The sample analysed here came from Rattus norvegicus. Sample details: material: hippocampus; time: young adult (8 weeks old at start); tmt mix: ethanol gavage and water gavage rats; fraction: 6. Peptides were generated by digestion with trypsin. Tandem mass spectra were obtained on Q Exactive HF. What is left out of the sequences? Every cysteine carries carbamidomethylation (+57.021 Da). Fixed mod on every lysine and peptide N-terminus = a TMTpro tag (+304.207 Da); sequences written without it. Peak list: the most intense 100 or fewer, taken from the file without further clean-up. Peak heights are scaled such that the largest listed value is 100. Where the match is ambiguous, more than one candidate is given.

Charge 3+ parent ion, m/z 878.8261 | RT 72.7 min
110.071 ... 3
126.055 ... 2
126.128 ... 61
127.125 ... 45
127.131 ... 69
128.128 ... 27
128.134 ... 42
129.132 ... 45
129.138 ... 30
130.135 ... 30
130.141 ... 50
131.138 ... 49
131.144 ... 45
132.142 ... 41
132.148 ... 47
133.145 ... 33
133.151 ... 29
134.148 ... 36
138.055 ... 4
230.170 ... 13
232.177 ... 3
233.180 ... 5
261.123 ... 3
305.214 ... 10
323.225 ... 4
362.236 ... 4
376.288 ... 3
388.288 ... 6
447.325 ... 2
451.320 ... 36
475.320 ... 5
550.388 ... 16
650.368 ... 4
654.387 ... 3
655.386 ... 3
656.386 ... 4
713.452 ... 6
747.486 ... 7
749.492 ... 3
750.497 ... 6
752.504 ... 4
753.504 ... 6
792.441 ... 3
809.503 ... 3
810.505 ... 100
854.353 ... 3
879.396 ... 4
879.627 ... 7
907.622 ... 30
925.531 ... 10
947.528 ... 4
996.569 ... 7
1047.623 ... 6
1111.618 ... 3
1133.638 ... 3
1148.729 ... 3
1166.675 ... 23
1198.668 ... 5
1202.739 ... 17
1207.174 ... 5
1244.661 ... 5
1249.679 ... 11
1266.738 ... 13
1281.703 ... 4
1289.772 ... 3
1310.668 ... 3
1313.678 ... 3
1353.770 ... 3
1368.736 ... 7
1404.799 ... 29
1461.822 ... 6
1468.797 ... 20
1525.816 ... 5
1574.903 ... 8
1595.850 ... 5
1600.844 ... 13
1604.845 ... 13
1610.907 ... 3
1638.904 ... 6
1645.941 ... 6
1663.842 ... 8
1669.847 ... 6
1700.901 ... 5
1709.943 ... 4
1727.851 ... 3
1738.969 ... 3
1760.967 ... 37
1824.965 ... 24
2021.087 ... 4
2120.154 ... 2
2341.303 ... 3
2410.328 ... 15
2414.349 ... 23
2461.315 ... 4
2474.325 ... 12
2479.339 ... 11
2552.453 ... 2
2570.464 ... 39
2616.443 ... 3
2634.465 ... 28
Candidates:
#1 GLKPM[+15.9949]DSN[+0.9840]GLADPYVK	90%
#2 GLKP[+15.9949]MDSN[+0.9840]GLADPYVK	10%
PTMs: oxidation on M5 and deamidation on N8
Formula: C99[13C]21H195N21[15N]6O35S
Calculated mass: 2633.4556 Da
Precursor error: +0.3 ppm
Intensity explained: 79%
Cleavages seen: 13 of 15
Assigned peaks, taking the likeliest candidate: y1 (451.320), y2 (550.388), y3 (713.452), y4 (810.505), y5 (925.531), y6 (996.569), y8 (1166.675), y9 (1281.703), y10 (1368.736), y13 (1727.851), b1 (362.236), b2 (475.320), b3 (907.622), b6 (1266.738), b7 (1353.770), b8 (1468.797), b9 (1525.816), b10 (1638.904), b11 (1709.943), b12 (1824.965), y13-CH4SO (1663.842), b6-CH4SO (1202.739), b7-CH4SO (1289.772), b8-CH4SO (1404.799), b9-CH4SO (1461.822), b10-CH4SO (1574.903), b11-CH4SO (1645.941), b12-CH4SO (1760.967), b14-CH4SO (2021.087), b15-CH4SO (2120.154), a2 (447.325), a10 (1610.907), precursor (2634.465), PY internal (261.123), intact tag (305.214), tag reporter (126.128), tag reporter (127.125), tag reporter (127.131), tag reporter (128.128), tag reporter (128.134), tag reporter (129.132), tag reporter (129.138), tag reporter (130.135), tag reporter (130.141), tag reporter (131.138), tag reporter (131.144), tag reporter (132.142), tag reporter (132.148), tag reporter (133.145), tag reporter (133.151), tag reporter (134.148)